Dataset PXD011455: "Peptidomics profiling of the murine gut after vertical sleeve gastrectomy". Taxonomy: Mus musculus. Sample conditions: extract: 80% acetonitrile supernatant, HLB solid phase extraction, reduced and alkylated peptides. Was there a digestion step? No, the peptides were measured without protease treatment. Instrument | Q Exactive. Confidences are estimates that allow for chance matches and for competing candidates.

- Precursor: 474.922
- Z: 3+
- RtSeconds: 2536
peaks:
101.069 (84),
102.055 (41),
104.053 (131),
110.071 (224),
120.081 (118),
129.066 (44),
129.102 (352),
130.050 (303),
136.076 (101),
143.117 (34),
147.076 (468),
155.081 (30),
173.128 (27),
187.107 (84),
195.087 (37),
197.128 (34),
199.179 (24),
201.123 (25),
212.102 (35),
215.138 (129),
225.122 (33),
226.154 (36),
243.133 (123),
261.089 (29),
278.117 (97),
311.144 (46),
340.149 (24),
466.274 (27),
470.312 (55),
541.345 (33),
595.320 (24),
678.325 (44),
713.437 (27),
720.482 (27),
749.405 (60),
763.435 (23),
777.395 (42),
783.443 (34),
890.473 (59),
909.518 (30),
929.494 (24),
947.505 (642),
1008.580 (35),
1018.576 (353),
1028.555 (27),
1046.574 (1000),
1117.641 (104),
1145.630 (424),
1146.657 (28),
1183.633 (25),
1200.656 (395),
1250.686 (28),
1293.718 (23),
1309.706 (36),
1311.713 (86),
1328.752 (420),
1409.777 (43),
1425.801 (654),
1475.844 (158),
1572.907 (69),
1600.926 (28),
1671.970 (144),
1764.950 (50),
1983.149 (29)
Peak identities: 101.07 Q immonium; 102.06 E immonium; 104.05 M immonium; 110.07 H immonium; 129.07 y1-H2O; 130.05 y1-NH3; 147.08 y1; 195.09 b2; 261.09 y2-NH3; 278.12 y2; 749.41 a7; 777.40 b7; 890.47 b8; 929.49 b9-H2O; 947.51 b9; 1018.58 a10; 1028.56 b10-H2O; 1046.57 b10; 1117.64 a11; 1145.63 b11
Candidate sequences:
#1 HGSERPIIGVVMQ, probability 0.99
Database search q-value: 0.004 | From protein: Gamma-glutamyl hydrolase (Ggh, Q9Z0L8) | Protein positions: 29-41 | Organism: Mus musculus